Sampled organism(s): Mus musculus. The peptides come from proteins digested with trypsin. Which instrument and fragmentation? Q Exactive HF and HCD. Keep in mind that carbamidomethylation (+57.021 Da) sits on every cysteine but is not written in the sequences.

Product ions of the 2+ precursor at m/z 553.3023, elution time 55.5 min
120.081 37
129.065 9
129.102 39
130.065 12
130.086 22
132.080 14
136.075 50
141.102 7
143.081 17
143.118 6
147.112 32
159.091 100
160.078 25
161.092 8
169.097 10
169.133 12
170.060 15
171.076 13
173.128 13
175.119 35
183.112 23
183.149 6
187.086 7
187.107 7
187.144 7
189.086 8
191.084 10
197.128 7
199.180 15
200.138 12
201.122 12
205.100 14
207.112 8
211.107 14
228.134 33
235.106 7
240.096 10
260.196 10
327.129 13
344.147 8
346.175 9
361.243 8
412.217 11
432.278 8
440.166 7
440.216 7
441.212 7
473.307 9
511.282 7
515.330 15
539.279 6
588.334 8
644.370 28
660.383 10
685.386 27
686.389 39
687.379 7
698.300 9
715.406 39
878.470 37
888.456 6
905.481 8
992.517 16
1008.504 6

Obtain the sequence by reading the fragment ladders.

The 2+ precursor ion, m/z 553.3023, has neutral mass 1104.590 Da.

y series, read from the C-terminus, starting from water plus a proton (19.018):
y1 175.119: +156.101 = R
y(n) 515.330: +340.211 = an unresolved gap
y(n) 644.370: +129.040 = E
y(n) 715.406: +71.036 = A
y(n) 878.470: +163.064 = Y
y(n) 992.517: +114.047 = N
The last y ion falls 113.08 short of MH+, which corresponds to L/I

Result: LNYAE[340.211]R, incomplete where a mass is shown. Leu and Ile weigh the same, so both are written L.

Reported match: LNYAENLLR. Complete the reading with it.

340.211 = NLL (calculated 340.211)
The whole peptide comes to 1104.593 Da, against 1104.590 measured.

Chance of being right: 99%
Labelled peaks:
- y1+, 175.119
- y4+, 515.330
- y5+, 644.370
- y6+, 715.406
- y7+, 878.470
- y8+, 992.517
- b2+, 228.134
- b2-NH3+, 211.107
- a2+, 200.138
- immonium Y, 136.075